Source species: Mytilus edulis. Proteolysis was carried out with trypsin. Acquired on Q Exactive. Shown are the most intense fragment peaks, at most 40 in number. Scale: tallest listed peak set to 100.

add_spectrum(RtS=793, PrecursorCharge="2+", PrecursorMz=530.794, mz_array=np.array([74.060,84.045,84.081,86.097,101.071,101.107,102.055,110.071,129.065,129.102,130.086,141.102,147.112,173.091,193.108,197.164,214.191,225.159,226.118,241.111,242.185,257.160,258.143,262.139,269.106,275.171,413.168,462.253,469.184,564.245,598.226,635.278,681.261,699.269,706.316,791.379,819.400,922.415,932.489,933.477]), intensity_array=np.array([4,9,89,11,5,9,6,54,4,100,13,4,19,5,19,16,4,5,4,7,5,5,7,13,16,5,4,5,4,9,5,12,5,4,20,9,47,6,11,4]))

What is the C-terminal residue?
Lysine (K)

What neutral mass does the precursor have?
1059.573 Da, i.e. (m/z − 1.00728) × 2.

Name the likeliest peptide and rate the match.
* KILAAC(+57.02)EQK [firm]

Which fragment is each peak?
84.045 [imm E-H2O] | 84.081 [imm K-NH3] | 86.097 [imm L/I] | 101.071 [imm Q] | 101.107 [a1] | 102.055 [imm E] | 129.102 [y1-H2O] | 130.086 [y1-NH3] | 147.112 [y1] | 214.191 [a2] | 225.159 [b2-NH3] | 242.185 [b2] | 257.160 [y2-H2O] | 258.143 [y2-NH3] | 275.171 [y2] | 564.245 [y4] | 635.278 [y5] | 706.316 [y6] | 819.400 [y7] | 932.489 [y8]
Likely interfering peptide: HMAEETVDK, charge 2, m/z 530.24; its peaks: 262.139 [y2] | 269.106 [b2] | 462.253 [y4] | 469.184 [b4] | 598.226 [b5] | 699.269 [b6] | 791.379 [y7] | 922.415 [y8]